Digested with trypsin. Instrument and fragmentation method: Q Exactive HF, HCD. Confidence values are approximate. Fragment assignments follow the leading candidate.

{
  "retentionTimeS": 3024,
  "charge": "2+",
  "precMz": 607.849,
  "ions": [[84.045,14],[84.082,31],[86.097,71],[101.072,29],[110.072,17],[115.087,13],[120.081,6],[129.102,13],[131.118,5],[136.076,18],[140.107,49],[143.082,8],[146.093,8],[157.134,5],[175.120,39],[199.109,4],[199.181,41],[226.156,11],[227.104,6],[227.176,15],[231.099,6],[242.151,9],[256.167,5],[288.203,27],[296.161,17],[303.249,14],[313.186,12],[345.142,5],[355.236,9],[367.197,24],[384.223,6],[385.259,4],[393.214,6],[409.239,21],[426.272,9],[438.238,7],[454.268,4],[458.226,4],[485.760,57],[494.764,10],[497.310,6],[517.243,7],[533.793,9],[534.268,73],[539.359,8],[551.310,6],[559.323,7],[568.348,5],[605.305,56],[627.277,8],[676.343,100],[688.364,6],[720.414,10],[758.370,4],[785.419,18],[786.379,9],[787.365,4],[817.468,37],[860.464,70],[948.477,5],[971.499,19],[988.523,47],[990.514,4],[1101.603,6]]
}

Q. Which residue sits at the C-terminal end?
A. Arginine, symbol R.

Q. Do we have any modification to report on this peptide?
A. Yes (propionylation on K4).

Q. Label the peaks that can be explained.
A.
ion	m/z
y1+	175.12
y4+	534.27
y5+	605.31
y6+	676.34
y7+	860.46
y8+	988.52
y8++	494.76
y9+	1101.60
y9++	551.31
b2+	227.18
b3+	355.24
b4+	539.36
y4-NH3+	517.24
y8-NH3+	971.50
y8-H2O++	485.76
a2+	199.18
int AA-CO	115.09
int AA	143.08
int LQ	242.15
int K[Propionyl]A	256.17
int QK[Propionyl]	313.19
int QK[Propionyl]A	384.22
int LQK[Propionyl]	426.27
int LQK[Propionyl]A	497.31
imm. Q-NH3	84.05
imm. L/I	86.10
imm. Q	101.07
imm. F	120.08

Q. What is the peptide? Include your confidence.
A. ILQK[Propionyl]AAPFDR - 90%

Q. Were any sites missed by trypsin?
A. No missed cleavages.

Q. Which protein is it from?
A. DNA damage-binding protein 2 (DDB2, Q92466), residues 103 to 112.